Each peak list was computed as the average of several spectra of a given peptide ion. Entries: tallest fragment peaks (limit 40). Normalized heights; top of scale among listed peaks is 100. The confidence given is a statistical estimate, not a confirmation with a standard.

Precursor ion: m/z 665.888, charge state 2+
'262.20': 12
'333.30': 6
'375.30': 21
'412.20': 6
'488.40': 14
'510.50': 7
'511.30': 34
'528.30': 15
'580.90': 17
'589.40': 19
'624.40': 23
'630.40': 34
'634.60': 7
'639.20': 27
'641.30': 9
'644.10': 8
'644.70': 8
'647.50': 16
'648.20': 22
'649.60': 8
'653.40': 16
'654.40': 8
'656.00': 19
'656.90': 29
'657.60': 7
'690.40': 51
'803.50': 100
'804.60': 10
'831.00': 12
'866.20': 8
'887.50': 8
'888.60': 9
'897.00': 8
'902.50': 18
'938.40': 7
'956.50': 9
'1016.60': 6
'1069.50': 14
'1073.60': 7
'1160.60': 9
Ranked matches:
1. GISGNVITTIISR, firm, 99%
Chemical formula: C57H103N17O19
Monoisotopic mass: 1329.7616 Da
Matched intensity: 66%
Bond coverage: 10 of 12
Species: Schizosaccharomyces pombe
Order not fixed by the main ion series: G1-I2, S12-R13
Peak labels: 262.20 y2+, 375.30 y3+, 412.20 b5-NH3+, 488.40 y4+, 510.50 b6-H2O+, 511.30 b6-NH3+, 528.30 b6+, 580.90 y11++, 589.40 y5+, 624.40 b7-NH3+, 641.30 b7+, 656.90 precursor-H2O++, 690.40 y6+, 803.50 y7+, 804.60 y7+ isotope, 902.50 y8+, 938.40 b10-H2O+, 956.50 b10+, 1016.60 y9+, 1069.50 b11+, 1073.60 y10+, 1160.60 y11+

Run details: This one is from Schizosaccharomyces pombe. The experiment used CID for fragmentation. Fragment masses are of low resolution, good to about 0.5 m/z.